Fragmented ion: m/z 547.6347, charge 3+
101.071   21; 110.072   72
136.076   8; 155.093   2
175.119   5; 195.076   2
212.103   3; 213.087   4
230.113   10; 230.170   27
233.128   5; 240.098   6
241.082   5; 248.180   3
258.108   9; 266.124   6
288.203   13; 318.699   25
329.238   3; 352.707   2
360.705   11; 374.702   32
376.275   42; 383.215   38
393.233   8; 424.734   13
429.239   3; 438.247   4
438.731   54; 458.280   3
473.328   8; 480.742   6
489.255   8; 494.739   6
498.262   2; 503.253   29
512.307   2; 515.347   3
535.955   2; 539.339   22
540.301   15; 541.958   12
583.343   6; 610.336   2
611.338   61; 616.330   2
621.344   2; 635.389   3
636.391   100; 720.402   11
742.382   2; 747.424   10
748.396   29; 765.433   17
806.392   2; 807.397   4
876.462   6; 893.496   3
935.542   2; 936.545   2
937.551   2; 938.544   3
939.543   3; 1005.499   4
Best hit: [+229.1629]-YFAHQEPYK[+229.1629]
Reliability: 99%
PTMs: a TMT 6/10/11-plex tag on the N-terminus and a TMT 6/10/11-plex tag on K9
Chemical formula: C73[13C]8H115N15[15N]2O19
Monoisotopic mass: 1639.8764 Da
Precursor mass error: +3.6 ppm
Matched intensity: 79%
Backbone bonds with an ion: 8 of 8
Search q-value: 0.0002
From protein: Exopolyphosphatase (DQK91_06970, A0A6P1ZKI2)
Taxon: Oceanidesulfovibrio marinus
Observed mass: 1639.882 Da
Residues the ladder does not order: none
Peak annotations:
- y3, 636.39
- imm(H), 110.07
- b3, 611.34
- b5^2, 438.73
- y1, 376.28
- b4^2, 374.70
- b4, 748.40
- b6^2, 503.25
- intact tag, 230.17
- y3^2, 318.70
- y2, 539.34
- imm(Q), 101.07
- y4, 765.43
- b2, 540.30
- prec-NH3^3, 541.96
- a4, 720.40
- y4-H2O, 747.42
- internal QE-CO, 230.11
- internal QE, 258.11
- imm(Y), 136.08
- b1, 393.23
- b5, 876.46
- b6-NH3^2, 494.74
- a3, 583.34
- internal QE-H2O, 240.10
- internal HQ, 266.12
- y5-H2O^2, 438.25
- b6, 1005.50
- y5, 893.50
- a2, 512.31

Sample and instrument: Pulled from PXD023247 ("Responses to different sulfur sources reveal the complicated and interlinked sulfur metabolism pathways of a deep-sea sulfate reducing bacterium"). The origin of the sample is Oceanidesulfovibrio marinus. Proteins were subjected to digestion with trypsin. Instrument = Q Exactive Plus; fragmentation = HCD.